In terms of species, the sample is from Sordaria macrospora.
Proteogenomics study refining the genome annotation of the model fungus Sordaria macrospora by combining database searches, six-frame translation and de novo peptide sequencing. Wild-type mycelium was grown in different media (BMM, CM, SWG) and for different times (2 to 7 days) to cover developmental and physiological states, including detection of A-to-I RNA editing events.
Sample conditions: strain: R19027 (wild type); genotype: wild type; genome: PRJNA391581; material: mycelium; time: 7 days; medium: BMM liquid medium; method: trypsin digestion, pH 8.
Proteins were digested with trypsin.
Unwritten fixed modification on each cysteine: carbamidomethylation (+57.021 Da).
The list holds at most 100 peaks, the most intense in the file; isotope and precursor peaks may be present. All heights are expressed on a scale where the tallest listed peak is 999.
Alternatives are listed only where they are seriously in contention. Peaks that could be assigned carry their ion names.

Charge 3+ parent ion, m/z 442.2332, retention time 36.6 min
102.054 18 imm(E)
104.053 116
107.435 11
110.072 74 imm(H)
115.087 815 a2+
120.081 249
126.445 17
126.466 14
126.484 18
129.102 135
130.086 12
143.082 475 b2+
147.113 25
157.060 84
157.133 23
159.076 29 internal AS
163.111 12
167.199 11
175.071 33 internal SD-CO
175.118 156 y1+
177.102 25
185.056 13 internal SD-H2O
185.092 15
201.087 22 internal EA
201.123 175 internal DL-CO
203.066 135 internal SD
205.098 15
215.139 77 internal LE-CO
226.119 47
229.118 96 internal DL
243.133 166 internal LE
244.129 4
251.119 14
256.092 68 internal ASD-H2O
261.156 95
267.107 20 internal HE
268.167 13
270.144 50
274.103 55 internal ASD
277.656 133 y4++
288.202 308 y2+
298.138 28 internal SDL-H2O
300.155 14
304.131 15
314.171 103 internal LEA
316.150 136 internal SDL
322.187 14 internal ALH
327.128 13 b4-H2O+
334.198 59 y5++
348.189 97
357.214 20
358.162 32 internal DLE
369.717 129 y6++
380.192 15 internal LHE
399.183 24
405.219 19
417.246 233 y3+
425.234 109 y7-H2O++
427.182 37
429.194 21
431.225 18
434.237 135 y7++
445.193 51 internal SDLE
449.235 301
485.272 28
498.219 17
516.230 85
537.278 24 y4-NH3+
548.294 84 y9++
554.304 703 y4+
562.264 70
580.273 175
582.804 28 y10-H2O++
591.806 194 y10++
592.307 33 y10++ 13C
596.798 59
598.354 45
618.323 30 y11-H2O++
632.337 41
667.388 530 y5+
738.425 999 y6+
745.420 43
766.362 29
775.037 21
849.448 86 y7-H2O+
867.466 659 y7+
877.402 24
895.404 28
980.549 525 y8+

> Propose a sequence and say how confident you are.
1. AASDLEALHELR, probability 0.99

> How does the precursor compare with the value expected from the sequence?
Calculation gives m/z 442.2334, hence an error of -0.4 ppm.